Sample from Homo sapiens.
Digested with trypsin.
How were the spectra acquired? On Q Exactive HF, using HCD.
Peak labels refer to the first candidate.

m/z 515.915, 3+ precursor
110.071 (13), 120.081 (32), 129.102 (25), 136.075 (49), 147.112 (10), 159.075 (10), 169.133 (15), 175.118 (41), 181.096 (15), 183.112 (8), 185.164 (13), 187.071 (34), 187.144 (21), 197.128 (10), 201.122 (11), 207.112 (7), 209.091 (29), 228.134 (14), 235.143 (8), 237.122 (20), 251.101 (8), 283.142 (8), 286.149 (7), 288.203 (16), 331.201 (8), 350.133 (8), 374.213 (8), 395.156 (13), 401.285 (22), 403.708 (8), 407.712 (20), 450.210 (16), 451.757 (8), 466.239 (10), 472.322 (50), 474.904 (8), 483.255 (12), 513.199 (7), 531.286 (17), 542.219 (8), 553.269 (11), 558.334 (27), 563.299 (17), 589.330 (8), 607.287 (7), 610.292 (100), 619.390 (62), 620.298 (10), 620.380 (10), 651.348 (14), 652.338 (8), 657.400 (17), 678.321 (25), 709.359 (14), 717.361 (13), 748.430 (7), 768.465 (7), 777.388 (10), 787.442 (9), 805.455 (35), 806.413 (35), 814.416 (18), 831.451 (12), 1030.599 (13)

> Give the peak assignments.
120.081,imm(F)
136.075,imm(Y)
175.118,y1
228.134,b3
286.149,y2-NH3
350.133,SFD internal
403.708,y7 2+
466.239,y3
513.199,YSFD internal
553.269,y4
607.287,b6-H2O
610.292,y5
709.359,y6
806.413,y7

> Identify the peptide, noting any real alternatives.
  GAVYSFDPVGSYQR - 99%
Likely also present: EPGEFALLR (2+, m/z 516.28): y2 288.203, y3 401.285, y4 472.322, y5 619.390, y6 748.430, y7 805.455